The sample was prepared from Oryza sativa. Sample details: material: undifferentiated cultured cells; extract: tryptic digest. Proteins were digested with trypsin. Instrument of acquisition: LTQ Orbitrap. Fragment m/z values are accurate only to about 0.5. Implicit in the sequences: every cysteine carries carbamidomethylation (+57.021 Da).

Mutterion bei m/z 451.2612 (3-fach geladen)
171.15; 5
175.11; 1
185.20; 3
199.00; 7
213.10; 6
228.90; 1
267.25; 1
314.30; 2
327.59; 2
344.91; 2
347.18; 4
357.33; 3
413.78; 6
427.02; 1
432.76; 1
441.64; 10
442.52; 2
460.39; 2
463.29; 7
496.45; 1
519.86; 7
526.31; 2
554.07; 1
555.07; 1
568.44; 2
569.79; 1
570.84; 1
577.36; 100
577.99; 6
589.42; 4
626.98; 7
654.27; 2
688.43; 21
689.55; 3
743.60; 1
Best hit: VVDIVLSHQSVR
How sure: 0.99
Lower-ranked matches: -
Theoretical neutral mass: 1350.7619 Da
Matched intensity: 66%
Cleavages seen: 7 of 11
Protein: Acetyl-CoA carboxylase 2 (ACC2, B9FK36)
Stretches of unproven order: S7-V11
Interpreted peaks: y6^2+ = 357.33 | y7^2+ = 413.78 | y8^2+ = 463.29 | y9^2+ = 519.86 | y9^3+ = 347.18 | y10^2+ = 577.36 | y11^2+ = 626.98 | b2 = 199.00 | b11^2+ = 589.42 | a2 = 171.15